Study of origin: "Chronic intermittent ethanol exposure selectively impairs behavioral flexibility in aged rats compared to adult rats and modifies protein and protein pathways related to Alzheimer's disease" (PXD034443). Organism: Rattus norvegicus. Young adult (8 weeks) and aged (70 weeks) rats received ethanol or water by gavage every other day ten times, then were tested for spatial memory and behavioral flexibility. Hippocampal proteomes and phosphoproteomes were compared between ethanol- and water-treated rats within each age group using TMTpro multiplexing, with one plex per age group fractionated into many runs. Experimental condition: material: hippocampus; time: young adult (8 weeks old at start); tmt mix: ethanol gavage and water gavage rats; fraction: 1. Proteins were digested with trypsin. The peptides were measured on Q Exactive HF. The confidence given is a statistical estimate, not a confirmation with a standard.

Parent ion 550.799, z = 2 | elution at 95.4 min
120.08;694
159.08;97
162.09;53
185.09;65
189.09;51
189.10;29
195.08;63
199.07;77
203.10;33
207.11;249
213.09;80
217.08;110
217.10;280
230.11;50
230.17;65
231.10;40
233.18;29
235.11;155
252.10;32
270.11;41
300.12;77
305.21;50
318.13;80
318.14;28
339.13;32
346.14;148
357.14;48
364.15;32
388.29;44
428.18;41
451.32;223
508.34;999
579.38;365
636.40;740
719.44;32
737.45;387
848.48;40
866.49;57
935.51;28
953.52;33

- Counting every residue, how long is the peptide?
  It has 7 residues.

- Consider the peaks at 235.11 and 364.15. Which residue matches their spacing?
  The residue mass of glutamate (E) is 129.04, which matches the gap of 129.04.

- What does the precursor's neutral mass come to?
  Neutral mass = 2 × (m/z − 1.00728) = 1099.583 Da.

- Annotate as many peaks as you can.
  120.08,Imm-F
159.08,internal-AS
189.09,internal-SE-28
199.07,internal-SE-18
207.11,a2
217.08,internal-SE
217.10,b2-18
235.11,b2
305.21,tag ion
346.14,b3-18
364.15,b3
451.32,y1
579.38,y2
719.44,y4-18
737.45,y4
848.48,y5-18
866.49,y5
935.51,y6-18
953.52,y6

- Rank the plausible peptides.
  FSEASQK[+304.2071] (very strong, 99%)

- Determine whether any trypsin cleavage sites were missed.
  It has none.

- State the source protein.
  Dystonin (Dst, A0A8I5ZQD4), residues 4340 to 4346 (not unique: other genes encoding it, 1).